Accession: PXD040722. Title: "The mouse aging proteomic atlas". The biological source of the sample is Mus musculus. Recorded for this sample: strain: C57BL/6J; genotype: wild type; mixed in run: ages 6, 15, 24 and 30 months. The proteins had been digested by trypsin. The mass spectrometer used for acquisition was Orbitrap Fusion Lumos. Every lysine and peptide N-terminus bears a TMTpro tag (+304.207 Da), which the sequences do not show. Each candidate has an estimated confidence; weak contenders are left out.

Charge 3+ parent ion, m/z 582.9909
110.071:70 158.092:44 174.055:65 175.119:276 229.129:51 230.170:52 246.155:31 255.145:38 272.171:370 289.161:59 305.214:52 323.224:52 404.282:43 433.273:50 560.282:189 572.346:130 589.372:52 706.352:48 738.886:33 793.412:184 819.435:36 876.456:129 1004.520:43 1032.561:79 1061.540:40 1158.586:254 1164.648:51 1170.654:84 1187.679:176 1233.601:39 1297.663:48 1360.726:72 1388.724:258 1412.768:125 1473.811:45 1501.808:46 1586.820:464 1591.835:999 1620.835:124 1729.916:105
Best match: QRPGQGLEW(diox)IAR
Assignment confidence: 90%
Modified residues: dioxidation on W9 | Calculated monoisotopic mass: 1745.9498 Da | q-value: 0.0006 | Observed mass: 1745.951 Da | Residues whose order the peaks leave open: none
Labelled peaks: 158.092 (y1-NH3); 175.119 (y1); 229.129 (y2-NH3); 246.155 (y2); 289.161 (y4^2); 305.214 (whole tag); 433.273 (b1); 560.282 (y4-NH3); 572.346 (b2-NH3); 589.372 (b2); 706.352 (y5); 819.435 (y6); 876.456 (y7); 1004.520 (y8); 1061.540 (y9); 1158.586 (y10); 1170.654 (b8); 1297.663 (y11-NH3); 1360.726 (a9); 1388.724 (b9); 1473.811 (a10); 1501.808 (b10)